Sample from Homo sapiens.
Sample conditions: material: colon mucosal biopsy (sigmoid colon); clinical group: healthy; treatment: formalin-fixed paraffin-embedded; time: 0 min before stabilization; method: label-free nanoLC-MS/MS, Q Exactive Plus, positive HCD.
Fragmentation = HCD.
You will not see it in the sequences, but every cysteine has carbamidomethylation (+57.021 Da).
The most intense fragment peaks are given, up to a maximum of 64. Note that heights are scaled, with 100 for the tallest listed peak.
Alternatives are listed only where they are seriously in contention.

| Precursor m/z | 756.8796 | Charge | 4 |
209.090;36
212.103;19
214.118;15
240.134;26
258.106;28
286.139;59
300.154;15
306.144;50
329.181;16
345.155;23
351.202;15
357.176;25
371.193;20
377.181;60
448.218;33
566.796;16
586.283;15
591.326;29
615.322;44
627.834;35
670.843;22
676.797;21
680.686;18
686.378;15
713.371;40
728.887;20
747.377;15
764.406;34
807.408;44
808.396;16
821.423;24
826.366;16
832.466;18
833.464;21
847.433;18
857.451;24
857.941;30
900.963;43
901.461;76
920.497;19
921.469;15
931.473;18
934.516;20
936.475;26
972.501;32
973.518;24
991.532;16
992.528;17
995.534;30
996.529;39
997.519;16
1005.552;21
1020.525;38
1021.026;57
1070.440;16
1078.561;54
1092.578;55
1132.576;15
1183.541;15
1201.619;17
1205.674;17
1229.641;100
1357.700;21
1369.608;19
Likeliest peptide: [Acetyl]-HFFEREPPAASWAVQPHYQLPTAFR (confident)
Molecular formula: C143H198N38O36
Mass error: +2.0 ppm
Protein: Xaa-Arg dipeptidase (PM20D2, Q8IYS1)
Protein positions: 64-88
Species: Homo sapiens
Residues the ladder does not order: H1-P7, P8-A9, Q19-L20, P21-R25
Interpreted peaks:
209.090;36 "unassigned"
212.103;19 "unassigned"
214.118;15 "unassigned"
240.134;26 "PAA internal"
258.106;28 "unassigned"
286.139;59 "unassigned"
300.154;15 "unassigned"
306.144;50 "unassigned"
329.181;16 "unassigned"
345.155;23 "ASW internal"
351.202;15 "unassigned"
357.176;25 "unassigned"
371.193;20 "unassigned"
377.181;60 "unassigned"
448.218;33 "unassigned"
566.796;16 "y9^2"
586.283;15 "unassigned"
591.326;29 "y5"
615.322;44 "y10^2"
627.834;35 "unassigned"
670.843;22 "y11-17^2"
676.797;21 "unassigned"
680.686;18 "y18^3"
686.378;15 "unassigned"
713.371;40 "unassigned"
728.887;20 "y12^2"
747.377;15 "unassigned"
764.406;34 "y13^2"
807.408;44 "unassigned"
808.396;16 "unassigned"
821.423;24 "unassigned"
826.366;16 "unassigned"
832.466;18 "y7"
833.464;21 "unassigned"
847.433;18 "unassigned"
857.451;24 "y14^2"
857.941;30 "unassigned"
900.963;43 "y15^2"
901.461;76 "y15^2 13C"
920.497;19 "unassigned"
921.469;15 "unassigned"
931.473;18 "unassigned"
934.516;20 "unassigned"
936.475;26 "y16^2"
972.501;32 "unassigned"
973.518;24 "unassigned"
991.532;16 "unassigned"
992.528;17 "unassigned"
995.534;30 "y8"
996.529;39 "unassigned"
997.519;16 "unassigned"
1005.552;21 "unassigned"
1020.525;38 "y18^2"
1021.026;57 "y18^2 13C"
1070.440;16 "unassigned"
1078.561;54 "unassigned"
1092.578;55 "unassigned"
1132.576;15 "unassigned"
1183.541;15 "unassigned"
1201.619;17 "unassigned"
1205.674;17 "unassigned"
1229.641;100 "y10"
1357.700;21 "y11"
1369.608;19 "unassigned"